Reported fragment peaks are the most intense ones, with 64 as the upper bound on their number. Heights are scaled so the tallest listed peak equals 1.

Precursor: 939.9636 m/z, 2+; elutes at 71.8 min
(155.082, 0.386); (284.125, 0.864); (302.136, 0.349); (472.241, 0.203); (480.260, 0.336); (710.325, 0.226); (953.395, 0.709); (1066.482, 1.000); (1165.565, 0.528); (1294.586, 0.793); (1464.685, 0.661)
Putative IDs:
1. ATELGIEVINEDDWFK (prob. 99%)
Mods: none
Theoretical neutral mass: 1877.9047 Da
Share of listed intensity explained: 100%
Cleavages seen: 9 of 15
Assigned peaks: 155.082 b2-H2O+; 284.125 b3-H2O+; 302.136 b3+; 472.241 b5+; 480.260 y3+; 710.325 y5+; 953.395 y7+; 1066.482 y8+; 1165.565 y9+; 1294.586 y10+; 1464.685 y12+

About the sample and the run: Species of origin: Brucella abortus. The sample: strain: 104-M; material: cells. Proteins were subjected to digestion with trypsin. Analysis was carried out on Q Exactive.